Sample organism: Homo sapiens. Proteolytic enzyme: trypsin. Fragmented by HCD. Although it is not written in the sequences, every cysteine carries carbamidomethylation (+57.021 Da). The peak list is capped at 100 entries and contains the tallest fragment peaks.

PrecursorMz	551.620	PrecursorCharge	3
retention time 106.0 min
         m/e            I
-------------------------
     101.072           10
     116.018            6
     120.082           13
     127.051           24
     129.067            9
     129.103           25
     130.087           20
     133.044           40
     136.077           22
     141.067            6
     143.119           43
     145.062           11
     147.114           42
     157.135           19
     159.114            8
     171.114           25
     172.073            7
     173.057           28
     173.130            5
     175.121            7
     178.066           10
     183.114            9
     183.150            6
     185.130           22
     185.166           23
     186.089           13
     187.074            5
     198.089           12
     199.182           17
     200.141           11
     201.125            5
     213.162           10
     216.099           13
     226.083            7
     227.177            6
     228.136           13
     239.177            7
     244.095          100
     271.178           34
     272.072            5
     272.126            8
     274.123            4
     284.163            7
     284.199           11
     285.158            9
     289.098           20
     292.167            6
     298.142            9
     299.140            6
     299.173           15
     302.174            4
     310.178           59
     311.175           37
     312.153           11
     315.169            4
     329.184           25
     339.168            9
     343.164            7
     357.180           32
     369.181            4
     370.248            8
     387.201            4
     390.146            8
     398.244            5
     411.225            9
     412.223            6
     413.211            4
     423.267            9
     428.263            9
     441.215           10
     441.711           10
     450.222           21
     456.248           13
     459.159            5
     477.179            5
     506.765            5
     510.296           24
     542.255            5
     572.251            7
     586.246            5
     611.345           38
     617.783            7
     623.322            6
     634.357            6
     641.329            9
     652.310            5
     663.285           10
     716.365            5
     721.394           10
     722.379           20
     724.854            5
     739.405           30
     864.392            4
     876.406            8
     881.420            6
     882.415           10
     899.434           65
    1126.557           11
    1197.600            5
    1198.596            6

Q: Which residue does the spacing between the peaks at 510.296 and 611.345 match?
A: The separation is 101.049, consistent with threonine (T) at residue mass 101.048.

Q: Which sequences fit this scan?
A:
1. GDALVAGGICQTSIYK (prob. 0.99)

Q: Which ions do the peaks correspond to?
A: 101.072 is imm. Q; 129.067 is internal AG; 129.103 is y1-H2O; 130.087 is y1-NH3; 133.044 is imm. C(cam); 136.077 is imm. Y; 143.119 is internal VA-CO; 145.062 is a2; 147.114 is y1; 157.135 is internal AL-CO; 171.114 is internal VA; 173.057 is b2; 173.130 is internal SI-CO; 183.114 is internal SI-H2O; 185.130 is internal AL; 185.166 is internal LV-CO; 186.089 is internal AGG; 187.074 is internal DA; 201.125 is internal SI; 213.162 is internal LV; 216.099 is a3; 226.083 is b3-H2O; 228.136 is internal VAG; 244.095 is b3; 274.123 is internal IC; 284.163 is internal TSI-H2O; 284.199 is internal ALV; 285.158 is internal VAGG; 289.098 is internal CQ; 292.167 is y2-H2O; 299.173 is internal AGGI; 302.174 is internal TSI; 310.178 is y2; 329.184 is a4; 339.168 is b4-H2O; 357.180 is b4; 390.146 is internal CQT; 423.267 is y3; 441.215 is y7-H2O^2; 441.711 is y7-NH3^2; 450.222 is y7^2; 456.248 is b5; 477.179 is internal CQTS; 506.765 is y8^2; 510.296 is y4; 611.345 is y5; 623.322 is b8-H2O; 641.329 is b8; 721.394 is y6-H2O; 722.379 is y6-NH3; 739.405 is y6; 881.420 is y7-H2O; 882.415 is y7-NH3; 899.434 is y7; 1126.557 is y10; 1197.600 is y11; 1198.596 is y11 M+1

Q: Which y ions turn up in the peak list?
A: y1, y2, y3, y4, y5, y6, y7, y8, y10 and y11.

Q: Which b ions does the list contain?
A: b2, b3, b4, b5 and b8.